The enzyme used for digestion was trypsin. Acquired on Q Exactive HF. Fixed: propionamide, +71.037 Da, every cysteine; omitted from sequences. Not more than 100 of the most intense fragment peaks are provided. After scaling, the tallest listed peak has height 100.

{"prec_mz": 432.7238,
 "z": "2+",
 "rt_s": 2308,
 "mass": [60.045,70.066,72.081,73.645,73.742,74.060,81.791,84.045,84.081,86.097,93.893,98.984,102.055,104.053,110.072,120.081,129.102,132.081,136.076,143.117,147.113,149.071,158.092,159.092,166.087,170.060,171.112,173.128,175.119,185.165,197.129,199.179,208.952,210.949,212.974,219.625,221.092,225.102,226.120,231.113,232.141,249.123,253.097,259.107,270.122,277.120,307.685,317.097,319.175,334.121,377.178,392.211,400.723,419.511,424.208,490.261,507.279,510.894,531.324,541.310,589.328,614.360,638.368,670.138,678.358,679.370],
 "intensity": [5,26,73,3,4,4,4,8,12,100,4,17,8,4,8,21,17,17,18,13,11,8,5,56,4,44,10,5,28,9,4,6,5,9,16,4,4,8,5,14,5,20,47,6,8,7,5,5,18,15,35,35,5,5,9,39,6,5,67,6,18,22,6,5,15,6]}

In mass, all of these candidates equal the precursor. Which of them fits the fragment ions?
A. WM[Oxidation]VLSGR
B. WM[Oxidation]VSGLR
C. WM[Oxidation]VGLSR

Final answer: A, WM[Oxidation]VLSGR. b and y ions with a match: 6 for A, 4 for B and 4 for C.

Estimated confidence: high, 99%
Fragment matches: S immonium 60.045 | V immonium 72.081 | L/I immonium 86.097 | M immonium 104.053 | y1-NH3+ 158.092 | W immonium 159.092 | y1+ 175.119 | y2+ 232.141 | b2-CH4SO+ 270.122 | y3+ 319.175 | b2+ 334.121 | p-CH4SO++ 400.723 | p-NH3++ 424.208 | y5+ 531.324 | y6-CH4SO+ 614.360 | y6+ 678.358